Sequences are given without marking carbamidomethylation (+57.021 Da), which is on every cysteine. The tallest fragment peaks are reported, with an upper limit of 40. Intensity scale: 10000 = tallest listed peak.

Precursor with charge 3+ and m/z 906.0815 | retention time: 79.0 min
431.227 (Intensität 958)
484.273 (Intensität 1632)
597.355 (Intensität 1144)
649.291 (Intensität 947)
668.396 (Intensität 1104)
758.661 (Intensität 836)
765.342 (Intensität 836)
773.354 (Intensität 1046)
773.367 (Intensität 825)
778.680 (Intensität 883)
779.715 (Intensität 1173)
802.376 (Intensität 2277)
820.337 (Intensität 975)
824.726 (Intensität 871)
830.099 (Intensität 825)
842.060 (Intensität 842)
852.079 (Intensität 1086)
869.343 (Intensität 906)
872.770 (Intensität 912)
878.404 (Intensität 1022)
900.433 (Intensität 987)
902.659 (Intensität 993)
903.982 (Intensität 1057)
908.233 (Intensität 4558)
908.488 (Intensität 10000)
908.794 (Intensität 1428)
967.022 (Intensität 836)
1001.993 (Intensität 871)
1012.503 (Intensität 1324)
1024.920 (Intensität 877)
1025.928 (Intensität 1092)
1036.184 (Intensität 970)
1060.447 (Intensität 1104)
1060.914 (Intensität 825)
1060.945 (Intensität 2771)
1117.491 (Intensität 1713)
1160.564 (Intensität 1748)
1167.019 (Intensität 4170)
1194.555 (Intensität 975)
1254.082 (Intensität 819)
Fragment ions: [(484.273, "b5+"), (597.355, "b6+"), (668.396, "b7+"), (1024.920, "y17++"), (1060.447, "y18++")]
Ranking: {"SPSIVLADADMEHAVEQCHEALFF": "tentative"}
Observed mass: 2715.223 Da

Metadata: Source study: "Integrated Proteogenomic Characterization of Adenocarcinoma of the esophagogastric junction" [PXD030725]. Origin (species): Homo sapiens. Experimental condition: material: esophagogastric junction tissue. The protein sample was treated with trypsin for digestion. Spectrometer: autoflex.